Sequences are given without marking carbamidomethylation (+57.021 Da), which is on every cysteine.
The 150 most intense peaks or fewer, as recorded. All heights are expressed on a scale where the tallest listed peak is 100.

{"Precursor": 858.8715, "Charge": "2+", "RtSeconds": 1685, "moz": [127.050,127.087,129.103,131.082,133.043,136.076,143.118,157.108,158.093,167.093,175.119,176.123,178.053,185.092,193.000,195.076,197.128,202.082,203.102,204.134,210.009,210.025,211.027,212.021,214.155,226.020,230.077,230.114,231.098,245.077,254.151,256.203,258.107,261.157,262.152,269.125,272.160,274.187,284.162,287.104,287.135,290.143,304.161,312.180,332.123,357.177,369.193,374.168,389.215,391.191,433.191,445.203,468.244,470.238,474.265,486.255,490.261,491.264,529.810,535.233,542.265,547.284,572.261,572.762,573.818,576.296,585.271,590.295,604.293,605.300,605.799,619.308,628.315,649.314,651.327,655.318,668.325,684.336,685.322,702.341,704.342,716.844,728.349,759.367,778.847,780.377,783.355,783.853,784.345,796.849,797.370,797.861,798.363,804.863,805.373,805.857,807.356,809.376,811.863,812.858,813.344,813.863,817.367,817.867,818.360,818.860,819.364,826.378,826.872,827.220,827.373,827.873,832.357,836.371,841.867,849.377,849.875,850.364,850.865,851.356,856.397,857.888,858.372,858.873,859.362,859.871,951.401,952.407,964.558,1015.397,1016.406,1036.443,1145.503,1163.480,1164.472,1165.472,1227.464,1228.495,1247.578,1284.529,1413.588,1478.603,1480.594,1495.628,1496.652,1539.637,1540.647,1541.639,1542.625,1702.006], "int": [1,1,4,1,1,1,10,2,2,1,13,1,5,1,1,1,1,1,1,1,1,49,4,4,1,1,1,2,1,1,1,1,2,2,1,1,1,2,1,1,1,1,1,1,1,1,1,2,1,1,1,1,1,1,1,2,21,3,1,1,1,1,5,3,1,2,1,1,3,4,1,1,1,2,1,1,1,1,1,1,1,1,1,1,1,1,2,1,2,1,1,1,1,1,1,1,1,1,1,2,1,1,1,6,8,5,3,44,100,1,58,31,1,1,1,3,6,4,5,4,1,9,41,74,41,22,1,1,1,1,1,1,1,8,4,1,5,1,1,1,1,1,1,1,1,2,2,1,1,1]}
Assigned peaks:
y1 +R 175.119
y2 +E 304.161
y3 +S 391.191
y4 +V 490.261
y6 +PN[Deamidated] 702.341
y9 +SSC 1036.443
b8 1015.397
b10 +PN[Deamidated] 1227.464
b12 +VS 1413.588
b13 +E 1542.625
y1-H2O 157.108
y1-NH3 158.093
y2-NH3 287.135
y3-NH3 374.168
y6-H2O 684.336
b8-CH4SO 951.401
b10-CH4SO 1163.480
prec-CH4SO²⁺ 826.872
prec²⁺ 858.873
immonium C(cam) 133.043
y1 13C 176.123
y4 13C 491.264
prec-CH4SO²⁺ 13C 827.373
prec-CH4SO²⁺ 13C2 827.873
b8-CH4SO 13C 952.407
b8 13C 1016.406
Proposed sequence: RM[Oxidation]EFTSSCPN[Deamidated]VSER (prob. 90%)
Modified residues: oxidation on M2 and deamidation on N10; Molecular formula: C68H109N21O27S2; Theoretical neutral mass: 1715.7243 Da; Precursor mass error: +2.4 ppm; Matched intensity: 46%; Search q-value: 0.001; Organism: Homo sapiens; Observed mass: 1715.728 Da; Order not shown by the fragments: R1-T5, S6-C8, P9-N10

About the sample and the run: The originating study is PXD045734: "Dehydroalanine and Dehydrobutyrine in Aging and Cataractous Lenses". The sample material stems from Homo sapiens. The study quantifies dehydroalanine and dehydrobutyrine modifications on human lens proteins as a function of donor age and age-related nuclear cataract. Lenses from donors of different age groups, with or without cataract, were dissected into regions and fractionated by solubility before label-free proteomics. Conditions of this sample: material: lens fiber cells; extract: urea-insoluble fraction; lens region: inner nucleus. Digestion: trypsin. Acquisition details: instrument Q Exactive, fragmentation HCD.